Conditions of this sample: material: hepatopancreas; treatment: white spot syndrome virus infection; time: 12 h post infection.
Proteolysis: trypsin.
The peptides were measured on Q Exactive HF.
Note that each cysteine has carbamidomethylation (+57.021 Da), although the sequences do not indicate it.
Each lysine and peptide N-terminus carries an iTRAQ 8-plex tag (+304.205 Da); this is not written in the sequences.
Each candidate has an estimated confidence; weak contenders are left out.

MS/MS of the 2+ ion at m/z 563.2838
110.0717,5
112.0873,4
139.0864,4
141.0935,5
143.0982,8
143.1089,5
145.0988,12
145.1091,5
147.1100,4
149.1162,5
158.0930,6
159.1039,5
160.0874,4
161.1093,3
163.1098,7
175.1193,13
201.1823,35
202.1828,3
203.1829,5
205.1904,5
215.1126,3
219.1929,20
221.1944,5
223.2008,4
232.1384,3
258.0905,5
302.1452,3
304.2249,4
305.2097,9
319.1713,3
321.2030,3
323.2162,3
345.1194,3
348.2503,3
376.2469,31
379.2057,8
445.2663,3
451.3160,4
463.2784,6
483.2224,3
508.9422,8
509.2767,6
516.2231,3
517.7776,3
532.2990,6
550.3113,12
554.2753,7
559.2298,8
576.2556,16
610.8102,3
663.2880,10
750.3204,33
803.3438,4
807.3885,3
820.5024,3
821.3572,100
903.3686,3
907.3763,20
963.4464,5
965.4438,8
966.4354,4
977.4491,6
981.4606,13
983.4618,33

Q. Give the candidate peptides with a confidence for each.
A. ASSPCSGR
Confidence in the match: 99%

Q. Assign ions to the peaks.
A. imm. R-17 = 112.09, y1-17 = 158.09, y1 = 175.12, y2-17 = 215.11, y2 = 232.14, y3-17 = 302.15, intact tag = 305.21, y3 = 319.17, int. SPC = 345.12, a1 = 348.25, b1 = 376.25, b2-18 = 445.27, b2 = 463.28, b3-18 = 532.30, b3 = 550.31, precursor-18^2 = 554.28, y5-17 = 559.23, y5 = 576.26, y6 = 663.29, y7 = 750.32, b5 = 807.39